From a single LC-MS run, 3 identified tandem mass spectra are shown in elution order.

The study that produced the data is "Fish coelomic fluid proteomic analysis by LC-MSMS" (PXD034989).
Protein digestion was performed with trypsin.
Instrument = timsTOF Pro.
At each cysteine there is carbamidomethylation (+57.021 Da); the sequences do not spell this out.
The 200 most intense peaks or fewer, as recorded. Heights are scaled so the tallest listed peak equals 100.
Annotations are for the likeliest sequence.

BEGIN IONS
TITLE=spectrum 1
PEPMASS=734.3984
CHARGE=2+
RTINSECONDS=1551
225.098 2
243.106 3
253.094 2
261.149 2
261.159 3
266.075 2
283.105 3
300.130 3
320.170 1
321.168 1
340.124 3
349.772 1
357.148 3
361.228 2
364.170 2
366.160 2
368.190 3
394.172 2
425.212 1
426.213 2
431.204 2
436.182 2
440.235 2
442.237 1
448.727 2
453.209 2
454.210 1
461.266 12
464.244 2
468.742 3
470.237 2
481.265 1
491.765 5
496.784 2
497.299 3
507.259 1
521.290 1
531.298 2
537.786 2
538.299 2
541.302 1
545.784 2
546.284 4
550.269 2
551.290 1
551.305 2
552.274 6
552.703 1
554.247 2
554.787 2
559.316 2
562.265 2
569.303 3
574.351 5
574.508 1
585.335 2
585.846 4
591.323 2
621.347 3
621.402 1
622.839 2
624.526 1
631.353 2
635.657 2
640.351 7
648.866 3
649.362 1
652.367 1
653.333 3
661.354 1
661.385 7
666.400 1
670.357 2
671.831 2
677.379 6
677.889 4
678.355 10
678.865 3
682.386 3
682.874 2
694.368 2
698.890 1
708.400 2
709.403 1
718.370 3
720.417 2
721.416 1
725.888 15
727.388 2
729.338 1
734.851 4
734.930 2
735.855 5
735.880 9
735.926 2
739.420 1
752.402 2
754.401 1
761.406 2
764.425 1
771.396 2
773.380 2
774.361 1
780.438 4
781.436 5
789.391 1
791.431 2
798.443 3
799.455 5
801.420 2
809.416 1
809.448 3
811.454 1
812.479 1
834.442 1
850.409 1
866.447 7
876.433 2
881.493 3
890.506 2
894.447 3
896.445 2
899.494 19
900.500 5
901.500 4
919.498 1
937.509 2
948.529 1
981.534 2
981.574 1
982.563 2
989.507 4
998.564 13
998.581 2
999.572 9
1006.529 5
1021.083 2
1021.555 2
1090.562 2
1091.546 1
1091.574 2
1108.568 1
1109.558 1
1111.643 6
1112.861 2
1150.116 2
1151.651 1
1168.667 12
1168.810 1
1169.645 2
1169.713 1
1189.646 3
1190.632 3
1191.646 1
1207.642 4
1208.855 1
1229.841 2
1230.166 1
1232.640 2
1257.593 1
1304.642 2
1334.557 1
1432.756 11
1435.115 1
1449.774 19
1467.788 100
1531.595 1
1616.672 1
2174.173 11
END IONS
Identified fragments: 261.16 (y2 +NK); 461.27 (y4 +TV); 574.35 (y5 +L); 661.39 (y6 +S); 798.44 (y7 +H); 899.49 (y8 +T); 998.56 (y9 +V); 1111.64 (y10 +L); 1168.67 (y11 +G); 648.87 (y12(2+) +Q); 677.38 (y13(2+) +G); 300.13 (b3 +NGQ); 357.15 (b4 +G); 470.24 (b5 +L); 569.30 (b6 +V); 670.36 (b7 +T); 894.45 (b9 +HS); 1108.57 (b11 +LT); 554.79 (b11(2+)); 1207.64 (b12 +V); 661.35 (b13(2+) +N); 780.44 (y7-H2O); 881.49 (y8-H2O); 981.53 (y9-NH3); 1151.65 (y11-NH3); 640.35 (y12-NH3(2+)); 283.11 (b3-NH3); 340.12 (b4-NH3); 453.21 (b5-NH3); 551.29 (b6-H2O); 552.27 (b6-NH3); 653.33 (b7-NH3); 789.39 (b8-H2O); 876.43 (b9-H2O); 989.51 (b10-H2O); 1090.56 (b11-H2O); 1091.55 (b11-NH3); 545.78 (b11-H2O(2+)); 546.28 (b11-NH3(2+)); 1189.65 (b12-H2O); 1190.63 (b12-NH3); 1304.64 (b13-NH3); 442.24 (a5); 866.45 (a9); 725.89 (precursor-NH3(2+)); 1467.79 (precursor); 243.11 (int. GQG); 425.21 (int. VTHS); 454.21 (b5-NH3 13C); 649.36 (y12(2+) 13C); 900.50 (y8 13C); 901.50 (y8 13C2); 999.57 (y9 13C); 1091.57 (b11-H2O 13C)
Proposed peptide: NGQGLVTHSLTVNK
ID confidence: 99%
Chemical formula: C62H106N20O21 | Calculated monoisotopic mass: 1466.7841 Da | Intensity explained: 54%

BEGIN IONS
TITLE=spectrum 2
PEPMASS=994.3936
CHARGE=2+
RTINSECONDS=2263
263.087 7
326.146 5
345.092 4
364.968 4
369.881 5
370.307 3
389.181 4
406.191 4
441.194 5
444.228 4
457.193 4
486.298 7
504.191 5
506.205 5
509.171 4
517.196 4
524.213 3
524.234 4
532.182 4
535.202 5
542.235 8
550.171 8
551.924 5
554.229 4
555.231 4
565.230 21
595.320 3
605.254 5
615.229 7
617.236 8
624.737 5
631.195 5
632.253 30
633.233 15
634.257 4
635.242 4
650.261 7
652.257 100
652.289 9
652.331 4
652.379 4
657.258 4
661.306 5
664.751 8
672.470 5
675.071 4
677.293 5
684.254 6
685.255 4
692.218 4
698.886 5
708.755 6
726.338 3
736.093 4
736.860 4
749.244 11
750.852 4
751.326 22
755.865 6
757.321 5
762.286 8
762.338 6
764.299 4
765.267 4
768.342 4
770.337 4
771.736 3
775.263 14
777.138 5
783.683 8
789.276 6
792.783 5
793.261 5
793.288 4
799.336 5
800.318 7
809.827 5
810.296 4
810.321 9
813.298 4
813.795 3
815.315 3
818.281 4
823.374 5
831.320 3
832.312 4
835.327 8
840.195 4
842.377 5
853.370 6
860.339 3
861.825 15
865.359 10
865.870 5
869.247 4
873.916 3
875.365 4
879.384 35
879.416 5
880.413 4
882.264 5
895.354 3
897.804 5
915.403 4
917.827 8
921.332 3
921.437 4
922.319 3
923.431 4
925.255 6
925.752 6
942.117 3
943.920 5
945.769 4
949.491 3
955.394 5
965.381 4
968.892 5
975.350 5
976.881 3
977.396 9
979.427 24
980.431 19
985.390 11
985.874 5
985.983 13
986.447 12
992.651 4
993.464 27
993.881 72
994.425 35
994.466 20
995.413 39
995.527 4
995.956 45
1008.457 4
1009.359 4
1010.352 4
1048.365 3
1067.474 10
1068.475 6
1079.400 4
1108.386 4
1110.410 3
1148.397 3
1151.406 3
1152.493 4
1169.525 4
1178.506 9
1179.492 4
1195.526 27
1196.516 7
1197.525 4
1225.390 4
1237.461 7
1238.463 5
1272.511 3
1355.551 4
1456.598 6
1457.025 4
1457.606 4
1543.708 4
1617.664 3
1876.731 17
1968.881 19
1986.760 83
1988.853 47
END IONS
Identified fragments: 565.23 (y4); 652.26 (y5 +S); 751.33 (y6 +V); 879.38 (y8 +GA); 1195.53 (y11 +QST); 1355.55 (y12 +C); 1456.60 (y13 +T); 865.36 (y15(2+) +LC); 1876.73 (y16 +M[Oxidation]); 532.18 (b4); 633.23 (b5 +T); 793.26 (b6 +C); 921.33 (b7 +Q); 1237.46 (b11); 1178.51 (y11-NH3); 615.23 (b5-H2O); 504.19 (a4); 765.27 (a6); 985.39 (precursor-H2O(2+)); 985.87 (precursor-NH3(2+)); 535.20 (int. LCTC); 550.17 (int. CTCQ); 1238.46 (b11 13C); 1457.61 (y13 13C)
Proposed peptide: [Gln->pyro-Glu]-QM[Oxidation]LCTCQSTGAVSCEEK
ID confidence: 99%
Chemical formula: C76H126N22O32S4 | Calculated monoisotopic mass: 1986.7791 Da | Intensity explained: 23%

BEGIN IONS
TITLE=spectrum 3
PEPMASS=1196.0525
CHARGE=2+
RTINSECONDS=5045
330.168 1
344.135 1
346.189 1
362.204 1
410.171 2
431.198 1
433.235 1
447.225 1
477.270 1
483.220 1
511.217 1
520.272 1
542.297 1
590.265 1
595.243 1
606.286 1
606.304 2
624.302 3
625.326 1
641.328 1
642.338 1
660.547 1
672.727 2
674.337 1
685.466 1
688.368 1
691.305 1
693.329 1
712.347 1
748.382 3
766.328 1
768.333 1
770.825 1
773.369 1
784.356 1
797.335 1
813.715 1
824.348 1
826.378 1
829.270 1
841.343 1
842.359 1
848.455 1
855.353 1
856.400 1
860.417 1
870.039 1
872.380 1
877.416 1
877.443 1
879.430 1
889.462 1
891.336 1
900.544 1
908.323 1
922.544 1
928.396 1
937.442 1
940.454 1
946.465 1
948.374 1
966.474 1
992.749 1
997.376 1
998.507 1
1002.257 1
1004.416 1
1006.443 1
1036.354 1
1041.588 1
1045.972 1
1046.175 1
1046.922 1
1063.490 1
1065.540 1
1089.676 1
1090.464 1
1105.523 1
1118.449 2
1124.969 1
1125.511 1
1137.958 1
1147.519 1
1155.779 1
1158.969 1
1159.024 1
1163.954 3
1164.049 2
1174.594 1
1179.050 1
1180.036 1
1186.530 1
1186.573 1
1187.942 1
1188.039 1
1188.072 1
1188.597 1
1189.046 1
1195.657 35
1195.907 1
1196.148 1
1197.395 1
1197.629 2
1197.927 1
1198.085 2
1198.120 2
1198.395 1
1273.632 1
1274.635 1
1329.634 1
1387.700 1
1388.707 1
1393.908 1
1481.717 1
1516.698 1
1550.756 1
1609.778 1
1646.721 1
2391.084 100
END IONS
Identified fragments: 362.20 (y3 +SQK); 433.24 (y4 +A); 520.27 (y5 +S); 748.38 (y7 +DL); 877.42 (y8 +E); 1063.49 (y9 +W); 1273.63 (y11 +PL); 1387.70 (y12 +N); 1550.76 (y13 +Y); 410.17 (b3 +M[Oxidation]YV); 511.22 (b4 +T); 624.30 (b5 +L); 841.34 (b7 +CG); 1004.42 (b8 +Y); 1118.45 (b9 +N); 606.30 (b5-H2O); 766.33 (b6-H2O); 483.22 (a4); 1090.46 (a9); 1164.05 (precursor-CH4SO(2+)); 2391.08 (precursor); 1388.71 (y12 13C)
Proposed peptide: M[Oxidation]YVTLCGYNPLWEDLSASQK
ID confidence: 90%
Chemical formula: C106H159N25O34S2 | Calculated monoisotopic mass: 2390.0923 Da | Intensity explained: 52%